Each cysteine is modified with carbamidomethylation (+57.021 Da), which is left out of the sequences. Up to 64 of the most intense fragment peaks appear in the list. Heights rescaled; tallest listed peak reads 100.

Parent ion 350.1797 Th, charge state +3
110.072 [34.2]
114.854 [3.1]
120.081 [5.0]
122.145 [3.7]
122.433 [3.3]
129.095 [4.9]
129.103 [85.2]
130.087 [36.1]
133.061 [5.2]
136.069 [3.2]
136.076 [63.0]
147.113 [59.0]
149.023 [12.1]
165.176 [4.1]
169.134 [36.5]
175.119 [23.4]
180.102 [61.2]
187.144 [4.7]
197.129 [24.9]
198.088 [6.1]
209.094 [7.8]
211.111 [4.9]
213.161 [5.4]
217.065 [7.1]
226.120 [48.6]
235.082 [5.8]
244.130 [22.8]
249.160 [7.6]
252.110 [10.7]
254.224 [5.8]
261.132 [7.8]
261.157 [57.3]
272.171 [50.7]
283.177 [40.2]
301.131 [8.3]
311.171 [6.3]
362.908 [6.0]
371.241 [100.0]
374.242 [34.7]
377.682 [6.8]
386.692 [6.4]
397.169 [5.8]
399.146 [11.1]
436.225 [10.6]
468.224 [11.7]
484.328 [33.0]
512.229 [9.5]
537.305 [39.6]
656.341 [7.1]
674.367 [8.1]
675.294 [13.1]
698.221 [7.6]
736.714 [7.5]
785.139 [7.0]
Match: LM[Oxidation]NHYINK [almost certain]
Modifications: oxidation on M2 | Chemical formula: C46H73N13O13S | Share of listed intensity explained: 49% | Protein's organism: Homo sapiens | Observed mass: 1047.517 Da
Assignments:
| m/z | ion |
|---|---|
| 147.113 | y1 |
| 261.157 | y2 |
| 374.242 | y3 |
| 537.305 | y4 |
| 674.367 | y5 |
| 468.224 | y7^2 |
| 261.132 | b2 |
| 512.229 | b4 |
| 675.294 | b5 |
| 129.103 | y1-H2O |
| 130.087 | y1-NH3 |
| 244.130 | y2-NH3 |
| 436.225 | y7-CH4SO^2 |
| 197.129 | b2-CH4SO |
| 311.171 | b3-CH4SO |
| 399.146 | int M[Oxidation]NH |
| 110.072 | immonium H |
| 136.076 | immonium Y |

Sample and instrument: This one is from Homo sapiens. Enzyme: trypsin. Fragmentation by HCD.